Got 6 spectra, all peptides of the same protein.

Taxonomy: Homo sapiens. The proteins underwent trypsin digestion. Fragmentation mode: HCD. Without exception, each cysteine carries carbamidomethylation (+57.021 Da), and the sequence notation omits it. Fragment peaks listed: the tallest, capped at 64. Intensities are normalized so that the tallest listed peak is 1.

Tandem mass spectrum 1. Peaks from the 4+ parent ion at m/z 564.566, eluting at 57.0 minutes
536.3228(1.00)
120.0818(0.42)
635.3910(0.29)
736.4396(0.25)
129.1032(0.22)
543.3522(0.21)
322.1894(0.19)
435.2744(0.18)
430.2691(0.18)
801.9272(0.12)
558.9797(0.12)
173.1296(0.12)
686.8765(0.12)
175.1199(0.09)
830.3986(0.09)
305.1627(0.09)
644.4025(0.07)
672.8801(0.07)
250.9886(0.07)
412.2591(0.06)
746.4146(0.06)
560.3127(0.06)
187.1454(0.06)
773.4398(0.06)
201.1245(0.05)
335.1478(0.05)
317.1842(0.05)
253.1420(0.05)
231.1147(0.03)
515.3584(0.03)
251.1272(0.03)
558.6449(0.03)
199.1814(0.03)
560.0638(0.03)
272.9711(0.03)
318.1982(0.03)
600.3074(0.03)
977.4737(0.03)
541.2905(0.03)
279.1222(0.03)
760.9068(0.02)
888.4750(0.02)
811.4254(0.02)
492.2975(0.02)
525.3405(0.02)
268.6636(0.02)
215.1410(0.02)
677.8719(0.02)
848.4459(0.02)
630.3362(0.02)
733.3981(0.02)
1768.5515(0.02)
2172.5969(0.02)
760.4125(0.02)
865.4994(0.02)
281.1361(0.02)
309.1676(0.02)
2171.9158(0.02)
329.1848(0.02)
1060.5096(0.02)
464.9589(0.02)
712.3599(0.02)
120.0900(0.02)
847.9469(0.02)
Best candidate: STKLITEDKEGGLFTVTLFR
Confidence: very high, 99%
Explained peaks: 175.12 = y1+ | 322.19 = y2+ | 435.27 = y3+ | 536.32 = y4+ | 268.66 = y4++ | 635.39 = y5+ | 318.20 = y5++ | 736.44 = y6+ | 317.18 = b3+ | 430.27 = b4+ | 543.35 = b5+ | 644.40 = b6+ | 773.44 = b7+ | 888.48 = b8+ | 630.34 = b12++ | 686.88 = b13++ | 760.41 = b14++ | 305.16 = y2-NH3+ | 865.50 = y7-H2O+ | 733.40 = y13-NH3++ | 847.95 = y15-H2O++ | 848.45 = y15-NH3++ | 412.26 = b4-H2O+ | 525.34 = b5-H2O+ | 677.87 = b13-H2O++ | 801.93 = b15-H2O++ | 515.36 = a5+ | 560.06 = precursor-H2O++++ | 560.31 = precursor-NH3++++ | 173.13 = int. TV-CO | 187.15 = int. IT-CO | 201.12 = int. TV | 215.14 = int. IT | 120.08 = immonium F

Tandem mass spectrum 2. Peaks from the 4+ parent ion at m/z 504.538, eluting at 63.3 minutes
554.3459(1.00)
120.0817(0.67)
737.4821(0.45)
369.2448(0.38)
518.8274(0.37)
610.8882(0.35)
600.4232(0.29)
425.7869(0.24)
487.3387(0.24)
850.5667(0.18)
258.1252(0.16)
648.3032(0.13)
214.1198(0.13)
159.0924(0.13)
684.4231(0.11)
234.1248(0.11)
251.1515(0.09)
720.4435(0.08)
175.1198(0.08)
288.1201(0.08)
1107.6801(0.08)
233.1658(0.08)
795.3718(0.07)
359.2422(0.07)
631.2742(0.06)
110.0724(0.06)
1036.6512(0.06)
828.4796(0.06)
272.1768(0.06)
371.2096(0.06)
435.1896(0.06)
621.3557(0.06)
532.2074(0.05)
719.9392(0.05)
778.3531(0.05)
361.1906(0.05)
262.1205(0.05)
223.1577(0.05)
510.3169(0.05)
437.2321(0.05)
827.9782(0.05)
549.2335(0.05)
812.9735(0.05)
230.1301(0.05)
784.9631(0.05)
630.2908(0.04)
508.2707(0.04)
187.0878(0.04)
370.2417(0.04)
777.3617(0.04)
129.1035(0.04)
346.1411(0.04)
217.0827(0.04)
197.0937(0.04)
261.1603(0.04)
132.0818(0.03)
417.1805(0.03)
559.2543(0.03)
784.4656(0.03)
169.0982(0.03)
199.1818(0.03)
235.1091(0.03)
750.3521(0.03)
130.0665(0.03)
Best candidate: VNFSEAFIAWIHIKALR
Confidence: very high, 99%
Explained peaks: 175.12 = y1+ | 359.24 = y3+ | 487.34 = y4+ | 600.42 = y5+ | 737.48 = y6+ | 369.24 = y6++ | 850.57 = y7+ | 425.79 = y7++ | 1036.65 = y8+ | 518.83 = y8++ | 1107.68 = y9+ | 554.35 = y9++ | 610.89 = y10++ | 684.42 = y11++ | 719.94 = y12++ | 784.47 = y13++ | 827.98 = y14++ | 214.12 = b2+ | 361.19 = b3+ | 648.30 = b6+ | 795.37 = b7+ | 510.32 = y8-NH3++ | 197.09 = b2-NH3+ | 559.25 = b5-H2O+ | 630.29 = b6-H2O+ | 631.27 = b6-NH3+ | 777.36 = b7-H2O+ | 217.08 = int. SE | 223.16 = int. IH-CO | 230.13 = int. AW-CO | 233.17 = int. FI-CO | 234.12 = int. NF-CO | 235.11 = int. FS | 251.15 = int. IH | 258.13 = int. AW | 261.16 = int. FI | 262.12 = int. NF | 288.12 = int. SEA | 371.21 = int. IAW | 435.19 = int. FSEA | 437.23 = int. WIH | 508.27 = int. AWIH | 110.07 = immonium H | 120.08 = immonium F | 159.09 = immonium W | 720.44 = y12++ iso1 | 784.96 = y13++ iso1 | 828.48 = y14++ iso1

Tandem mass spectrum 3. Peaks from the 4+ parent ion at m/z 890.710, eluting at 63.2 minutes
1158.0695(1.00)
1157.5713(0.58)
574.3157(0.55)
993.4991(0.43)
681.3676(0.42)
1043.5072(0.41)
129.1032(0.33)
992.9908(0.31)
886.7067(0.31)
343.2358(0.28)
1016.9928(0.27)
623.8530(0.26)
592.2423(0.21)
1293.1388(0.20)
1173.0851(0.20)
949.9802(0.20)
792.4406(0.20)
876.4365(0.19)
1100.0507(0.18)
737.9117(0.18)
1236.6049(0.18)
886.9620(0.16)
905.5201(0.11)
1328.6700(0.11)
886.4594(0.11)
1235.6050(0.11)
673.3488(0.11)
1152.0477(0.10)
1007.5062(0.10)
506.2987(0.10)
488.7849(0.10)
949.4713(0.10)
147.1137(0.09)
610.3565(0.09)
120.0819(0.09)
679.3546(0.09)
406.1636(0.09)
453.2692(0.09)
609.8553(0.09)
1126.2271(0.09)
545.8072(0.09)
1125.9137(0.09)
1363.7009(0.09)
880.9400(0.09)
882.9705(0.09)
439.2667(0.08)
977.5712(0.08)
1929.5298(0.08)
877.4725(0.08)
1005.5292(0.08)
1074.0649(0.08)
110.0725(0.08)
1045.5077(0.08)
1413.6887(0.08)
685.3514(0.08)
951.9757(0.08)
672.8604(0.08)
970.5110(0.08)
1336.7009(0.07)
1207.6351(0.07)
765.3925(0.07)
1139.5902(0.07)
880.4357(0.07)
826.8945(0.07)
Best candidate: GKVQEHLLANGVDLTSFVTHFEWDMAKYPVK
Confidence: very high, 99%
Explained peaks: 147.11 = y1+ | 343.24 = y3+ | 506.30 = y4+ | 1413.69 = y11+ | 949.47 = y15++ | 992.99 = y16++ | 1043.51 = y17++ | 1100.05 = y18++ | 1157.57 = y19++ | 1235.61 = y21++ | 679.35 = b6+ | 792.44 = b7+ | 905.52 = b8+ | 453.27 = b8++ | 488.78 = b9++ | 545.81 = b10++ | 574.32 = b11++ | 623.85 = b12++ | 681.37 = b13++ | 737.91 = b14++ | 1005.53 = b19++ | 1074.06 = b20++ | 765.39 = b21+++ | 129.10 = y1-H2O+ | 672.86 = b13-NH3++ | 886.46 = precursor-NH3++++ | 110.07 = immonium H | 120.08 = immonium F | 886.71 = precursor-NH3++++ iso1 | 886.96 = precursor-NH3++++ iso2 | 949.98 = y15++ iso1 | 993.50 = y16++ iso1 | 1158.07 = y19++ iso1

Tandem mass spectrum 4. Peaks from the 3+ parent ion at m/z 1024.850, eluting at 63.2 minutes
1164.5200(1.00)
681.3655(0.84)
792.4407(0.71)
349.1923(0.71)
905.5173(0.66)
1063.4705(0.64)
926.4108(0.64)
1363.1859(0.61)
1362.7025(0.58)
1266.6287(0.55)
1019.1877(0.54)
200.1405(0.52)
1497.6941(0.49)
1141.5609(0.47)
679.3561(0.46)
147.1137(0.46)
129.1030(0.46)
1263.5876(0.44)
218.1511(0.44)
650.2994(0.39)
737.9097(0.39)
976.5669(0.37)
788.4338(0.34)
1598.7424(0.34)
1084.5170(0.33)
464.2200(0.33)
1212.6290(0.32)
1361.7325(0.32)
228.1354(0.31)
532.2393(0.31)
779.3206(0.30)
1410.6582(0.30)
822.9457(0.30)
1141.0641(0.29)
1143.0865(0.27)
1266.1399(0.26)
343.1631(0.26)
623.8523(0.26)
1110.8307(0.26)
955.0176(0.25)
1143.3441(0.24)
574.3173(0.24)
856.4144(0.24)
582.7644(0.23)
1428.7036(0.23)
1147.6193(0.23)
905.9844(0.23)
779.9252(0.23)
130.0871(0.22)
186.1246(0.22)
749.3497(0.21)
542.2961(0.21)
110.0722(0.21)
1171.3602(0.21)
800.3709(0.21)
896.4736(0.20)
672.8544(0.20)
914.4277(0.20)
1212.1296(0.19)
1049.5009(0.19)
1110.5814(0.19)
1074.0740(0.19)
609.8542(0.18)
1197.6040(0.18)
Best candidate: GKVQEHLLANGVDLTSFVTHFEWDMAK
Confidence: very high, 99%
Explained peaks: 147.11 = y1+ | 218.15 = y2+ | 349.19 = y3+ | 464.22 = y4+ | 650.30 = y5+ | 926.41 = y7+ | 1063.47 = y8+ | 532.24 = y8++ | 1164.52 = y9+ | 582.76 = y9++ | 1263.59 = y10+ | 1410.66 = y11+ | 1497.69 = y12+ | 749.35 = y12++ | 1598.74 = y13+ | 856.41 = y14++ | 1084.52 = y19++ | 1141.06 = y20++ | 1197.60 = y21++ | 1266.14 = y22++ | 186.12 = b2+ | 542.30 = b5+ | 679.36 = b6+ | 792.44 = b7+ | 905.52 = b8+ | 976.57 = b9+ | 1147.62 = b11+ | 574.32 = b11++ | 623.85 = b12++ | 1361.73 = b13+ | 681.37 = b13++ | 737.91 = b14++ | 788.43 = b15++ | 955.02 = b18++ | 1074.07 = b20++ | 1212.13 = b22++ | 129.10 = y1-H2O+ | 130.09 = y1-NH3+ | 200.14 = y2-H2O+ | 672.85 = b13-NH3++ | 779.93 = b15-NH3++ | 822.95 = b16-H2O++ | 896.47 = b17-H2O++ | 228.14 = int. VQ | 110.07 = immonium H | 1141.56 = y20++ iso1 | 1212.63 = b22++ iso1

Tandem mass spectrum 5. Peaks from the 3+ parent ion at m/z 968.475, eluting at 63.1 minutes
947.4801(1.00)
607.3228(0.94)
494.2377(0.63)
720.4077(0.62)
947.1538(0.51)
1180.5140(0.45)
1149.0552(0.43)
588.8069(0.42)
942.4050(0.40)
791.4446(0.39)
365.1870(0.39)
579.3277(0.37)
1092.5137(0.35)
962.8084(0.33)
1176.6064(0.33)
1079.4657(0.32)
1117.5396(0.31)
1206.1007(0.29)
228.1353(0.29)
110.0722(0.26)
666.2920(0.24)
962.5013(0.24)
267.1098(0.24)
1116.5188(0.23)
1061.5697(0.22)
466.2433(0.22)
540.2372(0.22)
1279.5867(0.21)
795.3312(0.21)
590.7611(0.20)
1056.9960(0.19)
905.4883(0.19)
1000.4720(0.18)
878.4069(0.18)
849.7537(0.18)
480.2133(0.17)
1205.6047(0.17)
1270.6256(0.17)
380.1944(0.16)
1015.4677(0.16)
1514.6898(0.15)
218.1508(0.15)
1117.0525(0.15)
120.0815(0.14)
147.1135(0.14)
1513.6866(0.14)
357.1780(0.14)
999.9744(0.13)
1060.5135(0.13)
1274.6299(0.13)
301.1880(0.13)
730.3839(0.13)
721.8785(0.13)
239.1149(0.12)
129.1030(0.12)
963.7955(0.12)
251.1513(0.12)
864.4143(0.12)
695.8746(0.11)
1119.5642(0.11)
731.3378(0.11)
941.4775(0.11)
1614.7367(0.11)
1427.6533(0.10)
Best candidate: VQEHLLANGVDLTSFVTHFEWDM(ox)AK
Confidence: very high, 99%
Explained peaks: 147.11 = y1+ | 218.15 = y2+ | 365.19 = y3+ | 480.21 = y4+ | 666.29 = y5+ | 795.33 = y6+ | 942.41 = y7+ | 1079.47 = y8+ | 540.24 = y8++ | 1180.51 = y9+ | 590.76 = y9++ | 1279.59 = y10+ | 1513.69 = y12+ | 1614.74 = y13+ | 864.41 = y14++ | 999.97 = y17++ | 1057.00 = y18++ | 1092.51 = y19++ | 1149.06 = y20++ | 1205.60 = y21++ | 849.75 = y22+++ | 228.14 = b2+ | 357.18 = b3+ | 494.24 = b4+ | 607.32 = b5+ | 720.41 = b6+ | 791.44 = b7+ | 905.49 = b8+ | 962.50 = b9+ | 1061.57 = b10+ | 1176.61 = b11+ | 588.81 = b11++ | 695.87 = b13++ | 1119.56 = b20++ | 129.10 = y1-H2O+ | 301.19 = y3-CH4SO+ | 731.34 = y6-CH4SO+ | 878.41 = y7-CH4SO+ | 1015.47 = y8-CH4SO+ | 1116.52 = y9-CH4SO+ | 1060.51 = y19-CH4SO++ | 1117.05 = y20-CH4SO++ | 730.38 = b14-H2O++ | 466.24 = a4+ | 579.33 = a5+ | 962.81 = precursor-NH3+++ | 239.11 = int. TH | 251.15 = int. HL | 267.11 = int. EH | 380.19 = int. EHL | 110.07 = immonium H | 120.08 = immonium F | 1000.47 = y17++ iso1 | 1206.10 = y21++ iso1 | 1514.69 = y12+ iso1

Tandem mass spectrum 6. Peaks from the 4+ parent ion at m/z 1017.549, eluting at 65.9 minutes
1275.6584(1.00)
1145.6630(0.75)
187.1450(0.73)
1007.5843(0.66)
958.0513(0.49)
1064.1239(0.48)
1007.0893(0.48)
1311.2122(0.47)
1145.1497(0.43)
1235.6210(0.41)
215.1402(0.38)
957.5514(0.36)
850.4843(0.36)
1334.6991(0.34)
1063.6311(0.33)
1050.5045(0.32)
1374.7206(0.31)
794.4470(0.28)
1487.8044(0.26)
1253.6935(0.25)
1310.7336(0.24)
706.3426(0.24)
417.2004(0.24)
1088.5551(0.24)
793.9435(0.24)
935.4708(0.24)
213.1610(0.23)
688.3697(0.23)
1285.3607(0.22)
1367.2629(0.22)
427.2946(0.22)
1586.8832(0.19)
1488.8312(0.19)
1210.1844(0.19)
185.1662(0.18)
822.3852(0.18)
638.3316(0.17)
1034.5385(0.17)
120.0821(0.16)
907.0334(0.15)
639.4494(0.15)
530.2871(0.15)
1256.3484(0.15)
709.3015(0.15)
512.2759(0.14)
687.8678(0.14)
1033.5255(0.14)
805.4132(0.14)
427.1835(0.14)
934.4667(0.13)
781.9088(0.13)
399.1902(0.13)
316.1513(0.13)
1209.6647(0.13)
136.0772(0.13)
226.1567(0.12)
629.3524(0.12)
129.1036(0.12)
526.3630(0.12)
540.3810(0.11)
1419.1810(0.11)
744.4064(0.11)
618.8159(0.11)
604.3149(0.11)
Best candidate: TLSDIVSKEDFVLDSEYLVTLLVIVPKPNYSQWQK
Confidence: very high, 99%
Explained peaks: 1050.50 = y8+ | 1275.66 = y10+ | 638.33 = y10++ | 1374.72 = y11+ | 687.87 = y11++ | 1487.80 = y12+ | 744.41 = y12++ | 1586.88 = y13+ | 793.94 = y13++ | 850.48 = y14++ | 907.03 = y15++ | 957.55 = y16++ | 1007.09 = y17++ | 1063.63 = y18++ | 1145.15 = y19++ | 1209.66 = y20++ | 1310.73 = y22++ | 1367.26 = y23++ | 215.14 = b2+ | 417.20 = b4+ | 530.29 = b5+ | 629.35 = b6+ | 1088.56 = b10+ | 1235.62 = b11+ | 1334.70 = b12+ | 781.91 = b14++ | 129.10 = y1-H2O+ | 822.39 = y6-NH3+ | 399.19 = b4-H2O+ | 512.28 = b5-H2O+ | 187.15 = a2+ | 185.17 = int. IV-CO | 213.16 = int. IV | 226.16 = int. PK | 316.15 = int. LSD | 427.29 = int. LVTL | 120.08 = immonium F | 136.08 = immonium Y | 688.37 = y11++ iso1 | 794.45 = y13++ iso1 | 958.05 = y16++ iso1 | 1007.58 = y17++ iso1 | 1064.12 = y18++ iso1

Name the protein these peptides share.
V-type proton ATPase subunit C 2 (ATP6V1C2, Q8NEY4).

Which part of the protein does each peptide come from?
GKVQEHLLANGVDLTSFVTHFEWDMAK (84-110), GKVQEHLLANGVDLTSFVTHFEWDMAKYPVK (84-114), VQEHLLANGVDLTSFVTHFEWDMAK (86-110), TLSDIVSKEDFVLDSEYLVTLLVIVPKPNYSQWQK (164-198), STKLITEDKEGGLFTVTLFR (211-230), VNFSEAFIAWIHIKALR (330-346).

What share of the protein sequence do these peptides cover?
24%, that is 103 of 427 residues.